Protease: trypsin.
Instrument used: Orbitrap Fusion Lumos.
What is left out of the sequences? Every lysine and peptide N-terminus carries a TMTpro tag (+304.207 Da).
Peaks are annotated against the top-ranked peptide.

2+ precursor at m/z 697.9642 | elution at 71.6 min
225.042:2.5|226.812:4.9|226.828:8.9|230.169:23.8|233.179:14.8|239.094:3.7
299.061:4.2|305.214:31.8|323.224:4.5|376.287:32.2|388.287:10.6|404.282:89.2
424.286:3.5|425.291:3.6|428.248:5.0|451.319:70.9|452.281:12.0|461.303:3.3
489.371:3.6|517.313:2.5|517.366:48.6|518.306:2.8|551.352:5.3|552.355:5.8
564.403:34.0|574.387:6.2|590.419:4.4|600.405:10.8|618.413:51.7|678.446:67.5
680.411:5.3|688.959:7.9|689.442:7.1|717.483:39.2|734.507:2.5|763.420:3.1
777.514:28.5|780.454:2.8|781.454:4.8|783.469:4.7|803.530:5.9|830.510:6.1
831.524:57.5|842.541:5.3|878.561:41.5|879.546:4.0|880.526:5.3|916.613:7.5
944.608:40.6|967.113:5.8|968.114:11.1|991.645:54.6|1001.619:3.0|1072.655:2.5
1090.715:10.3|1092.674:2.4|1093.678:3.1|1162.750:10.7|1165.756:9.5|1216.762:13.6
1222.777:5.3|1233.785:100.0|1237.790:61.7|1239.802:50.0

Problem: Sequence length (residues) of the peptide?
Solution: 7 residues.

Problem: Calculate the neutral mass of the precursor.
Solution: 1393.914 Da [(m/z − 1.00728) × 2].

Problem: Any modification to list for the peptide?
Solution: The answer is no.

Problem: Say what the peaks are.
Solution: 451.32 [y1 +K] | 564.40 [y2 +I] | 678.45 [y3 +N] | 777.51 [y4 +V] | 878.56 [y5 +T] | 991.65 [y6 +L] | 404.28 [b1 +V] | 517.37 [b2 +L] | 618.41 [b3 +T] | 717.48 [b4 +V] | 831.52 [b5 +N] | 944.61 [b6 +I] | 600.41 [b3-H2O] | 376.29 [a1] | 489.37 [a2] | 590.42 [a3] | 803.53 [a5] | 916.61 [a6] | 688.96 [precursor-H2O++] | 428.25 [int. LTVN] | 305.21 [whole tag]

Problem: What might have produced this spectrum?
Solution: VLTVNIK [0.99]

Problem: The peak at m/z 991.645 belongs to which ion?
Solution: That peak, m/z 991.645, is y6: the last 6 residues (LTVNIK), charge 1+.

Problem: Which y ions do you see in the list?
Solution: y1, y2, y3, y4, y5 and y6.